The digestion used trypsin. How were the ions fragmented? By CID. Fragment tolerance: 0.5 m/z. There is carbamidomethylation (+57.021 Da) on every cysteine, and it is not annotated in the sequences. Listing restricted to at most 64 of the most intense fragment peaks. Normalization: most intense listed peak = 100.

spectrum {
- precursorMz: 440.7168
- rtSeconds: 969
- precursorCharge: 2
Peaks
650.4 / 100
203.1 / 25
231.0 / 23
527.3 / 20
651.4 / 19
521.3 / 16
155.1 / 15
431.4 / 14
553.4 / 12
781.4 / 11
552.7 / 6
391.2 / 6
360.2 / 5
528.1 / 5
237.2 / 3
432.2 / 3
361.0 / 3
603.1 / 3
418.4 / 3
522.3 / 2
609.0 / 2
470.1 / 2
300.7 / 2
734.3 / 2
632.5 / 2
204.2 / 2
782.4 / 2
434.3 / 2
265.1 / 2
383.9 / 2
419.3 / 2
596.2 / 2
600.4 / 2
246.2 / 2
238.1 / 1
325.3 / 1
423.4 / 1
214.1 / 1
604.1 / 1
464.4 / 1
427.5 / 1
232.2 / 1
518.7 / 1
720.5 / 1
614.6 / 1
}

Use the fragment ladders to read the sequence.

The precursor at m/z 440.7168, charge 2+, has a neutral mass of 879.419 Da.

The y series is read from the C-terminus and starts from water plus a proton (19.018):
y2 246.2: +227.2 = perhaps A + R, or K/Q + V, or L/I + N (order unknown)
y 521.3: +275.1 = perhaps C(+57.02) + D, or F + K/Q, or K/Q + M(+15.99) (order unknown)
y 650.4: +129.1 = E
y 781.4: +131.0 = M
Subtracting the last y ion from MH+: 99.0 = V

b ions: N-terminus first, starting mass one proton (1.007):
b2 231.0: +230.0 = perhaps D + D, or E + T, or M + V (order unknown)
b 734.3: +503.3 = residues not identified by this step
From the end of the b ladder to the whole peptide (MH+, less water): 128.1 = K/Q

Given the precursor mass, the b ion at 734.3 and the y ion at 246.2 break bonds that are 99.1 apart: V

Together the steps give VME[275.1 Da]V(K/Q), with each open stretch written as its mass.

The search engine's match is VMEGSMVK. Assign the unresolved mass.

The gap of 275.1 is GSM, calculated 275.094.
The peptide's calculated mass is 879.419 Da.

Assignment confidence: very strong, 99%
Peak annotations:
- y(2), 246.2
- y(5), 521.3
- y(6), 650.4
- y(7), 781.4
- y(7)^2+, 391.2
- b(2), 231.0
- b(7), 734.3
- y(6)-H2O, 632.5
- a(2), 203.1
- y(5) 13C, 522.3
- y(6) 13C, 651.4
- y(7) 13C, 782.4